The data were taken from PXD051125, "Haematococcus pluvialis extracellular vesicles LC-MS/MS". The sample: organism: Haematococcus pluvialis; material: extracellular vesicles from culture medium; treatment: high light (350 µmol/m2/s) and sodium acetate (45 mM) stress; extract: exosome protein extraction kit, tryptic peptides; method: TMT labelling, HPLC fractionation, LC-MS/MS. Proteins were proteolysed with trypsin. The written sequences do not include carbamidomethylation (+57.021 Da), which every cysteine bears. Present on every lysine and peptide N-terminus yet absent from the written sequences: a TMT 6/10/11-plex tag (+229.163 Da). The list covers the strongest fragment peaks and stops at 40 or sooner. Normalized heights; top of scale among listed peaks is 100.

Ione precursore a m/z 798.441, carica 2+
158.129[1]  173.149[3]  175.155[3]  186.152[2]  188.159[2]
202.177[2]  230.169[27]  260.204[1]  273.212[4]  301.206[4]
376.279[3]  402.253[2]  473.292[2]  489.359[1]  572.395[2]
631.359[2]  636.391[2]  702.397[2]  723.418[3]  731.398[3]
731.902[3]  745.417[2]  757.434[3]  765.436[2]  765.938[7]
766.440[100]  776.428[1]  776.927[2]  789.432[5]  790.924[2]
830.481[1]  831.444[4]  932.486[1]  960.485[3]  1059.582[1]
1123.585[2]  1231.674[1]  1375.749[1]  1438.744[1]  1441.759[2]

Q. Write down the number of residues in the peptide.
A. Number of residues: 11.

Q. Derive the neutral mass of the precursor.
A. Computed: 1594.867 Da. Method: (m/z − 1.00728) × 2.

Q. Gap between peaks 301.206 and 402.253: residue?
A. Peak-to-peak difference 101.047; matches threonine (T), residue mass 101.048.

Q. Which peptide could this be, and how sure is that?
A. ATAGTAEEM(ox)LK
Match probability: 0.99

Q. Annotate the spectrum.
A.
cleaved tag: 230.169
a1: 273.212
b1: 301.206
y1: 376.279
b2: 402.253
b3: 473.292
y2: 489.359
y3-CH4SO: 572.395
b5: 631.359
y3: 636.391
b6: 702.397
y4: 765.436
p-CH4SO^2: 766.440
p-H2O^2: 789.432
y5-CH4SO: 830.481
b7: 831.444
a8: 932.486
b8: 960.485
y8-CH4SO: 1059.582
y8: 1123.585
y10-CH4SO: 1231.674

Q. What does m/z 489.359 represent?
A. Assignment for m/z 489.359: y2, i.e. the last 2 residues (LK), charge 1+.

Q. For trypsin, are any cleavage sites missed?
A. None were missed.